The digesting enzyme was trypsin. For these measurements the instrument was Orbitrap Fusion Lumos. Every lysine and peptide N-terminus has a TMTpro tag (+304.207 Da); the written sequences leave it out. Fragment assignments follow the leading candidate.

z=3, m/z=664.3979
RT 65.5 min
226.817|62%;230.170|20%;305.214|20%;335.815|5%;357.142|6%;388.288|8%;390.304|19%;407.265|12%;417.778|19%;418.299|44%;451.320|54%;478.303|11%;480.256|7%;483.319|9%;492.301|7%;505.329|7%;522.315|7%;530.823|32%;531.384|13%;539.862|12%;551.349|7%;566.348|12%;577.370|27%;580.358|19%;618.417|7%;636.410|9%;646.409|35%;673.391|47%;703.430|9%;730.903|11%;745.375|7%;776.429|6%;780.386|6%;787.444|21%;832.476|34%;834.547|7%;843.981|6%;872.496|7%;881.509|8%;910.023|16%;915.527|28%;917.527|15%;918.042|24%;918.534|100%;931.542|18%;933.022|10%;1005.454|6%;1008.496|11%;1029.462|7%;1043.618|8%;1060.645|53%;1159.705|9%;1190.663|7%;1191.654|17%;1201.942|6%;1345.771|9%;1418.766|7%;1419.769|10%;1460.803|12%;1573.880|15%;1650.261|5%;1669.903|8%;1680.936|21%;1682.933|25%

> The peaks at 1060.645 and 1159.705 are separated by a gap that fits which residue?
It works out to 99.060, which fits valine (V) (residue mass 99.068).

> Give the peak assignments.
305.21	cleaved tag
390.30	a1+
417.78	y5++
418.30	b1+
522.32	y7-NH3++
530.82	y7++
531.38	b2+
580.36	y8++
618.42	a3+
646.41	b3+
673.39	y10++
703.43	b4+
730.90	y11++
787.44	y12++
832.48	b5+
834.55	y5+
931.54	b6+
1043.62	y7-NH3+
1060.65	y7+
1159.71	y8+
1345.77	y10+
1460.80	y11+
1573.88	y12+

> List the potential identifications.
IIN(+0.98)GEVPEGLKGR
Match probability: 0.99
Could also be: none in contention

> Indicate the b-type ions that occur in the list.
b1, b2, b3, b4, b5 and b6.

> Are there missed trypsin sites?
1 missed: after K11.

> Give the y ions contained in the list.
y5, y7, y8, y10, y11 and y12.

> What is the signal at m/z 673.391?
The peak at m/z 673.391 is y10++: the last 10 residues (GEVPEGLKGR), charge 2+.